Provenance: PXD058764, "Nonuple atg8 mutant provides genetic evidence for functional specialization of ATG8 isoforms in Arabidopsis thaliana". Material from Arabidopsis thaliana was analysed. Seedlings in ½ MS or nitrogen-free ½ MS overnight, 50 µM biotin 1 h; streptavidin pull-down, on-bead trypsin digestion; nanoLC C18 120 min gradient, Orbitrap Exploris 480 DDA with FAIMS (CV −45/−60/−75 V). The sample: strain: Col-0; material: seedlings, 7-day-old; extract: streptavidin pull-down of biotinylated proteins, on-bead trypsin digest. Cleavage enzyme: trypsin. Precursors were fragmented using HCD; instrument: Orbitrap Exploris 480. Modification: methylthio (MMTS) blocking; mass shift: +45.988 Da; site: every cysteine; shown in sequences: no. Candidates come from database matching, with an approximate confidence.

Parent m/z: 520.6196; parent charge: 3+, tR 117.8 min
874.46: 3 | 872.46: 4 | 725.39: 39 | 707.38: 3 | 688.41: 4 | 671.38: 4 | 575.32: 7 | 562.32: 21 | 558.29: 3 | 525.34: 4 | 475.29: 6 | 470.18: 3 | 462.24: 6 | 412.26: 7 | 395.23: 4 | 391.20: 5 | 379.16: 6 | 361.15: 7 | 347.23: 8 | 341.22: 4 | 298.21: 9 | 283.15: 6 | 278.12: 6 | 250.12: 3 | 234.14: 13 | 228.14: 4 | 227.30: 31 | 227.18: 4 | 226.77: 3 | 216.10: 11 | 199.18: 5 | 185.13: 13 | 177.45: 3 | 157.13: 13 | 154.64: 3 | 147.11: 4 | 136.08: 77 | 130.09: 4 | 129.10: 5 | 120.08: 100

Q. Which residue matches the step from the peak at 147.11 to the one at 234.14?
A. The distance between the peaks is 87.03, which fits the residue mass of serine (S), 87.03.

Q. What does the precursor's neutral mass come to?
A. The neutral mass is 1558.837 Da, from (m/z − 1.00728) × 3.

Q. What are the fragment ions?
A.
147.11  y(1)
234.14  y(2)
347.23  y(3)
475.29  y(4)
562.32  y(5)
725.39  y(6)
872.46  y(7)
185.13  b(2)
298.21  b(3)
525.34  b(5)
688.41  b(6)
129.10  y(1)-H2O
130.09  y(1)-NH3
707.38  y(6)-H2O
671.38  b(6)-NH3
157.13  a(2)
199.18  int(LL-CO)
216.10  int(SQ)
227.18  int(LL)
228.14  int(LN)
250.12  int(NY-CO)
278.12  int(NY)
341.22  int(LLN)
361.15  int(YSQ-H2O)
379.16  int(YSQ)
391.20  int(LNY)
412.26  int(ALLN)
120.08  F immonium
136.08  Y immonium

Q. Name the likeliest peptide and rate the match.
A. {"LALLNYFYSQISK": "near certain"}

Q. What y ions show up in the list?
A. y1, y2, y3, y4, y5, y6 and y7.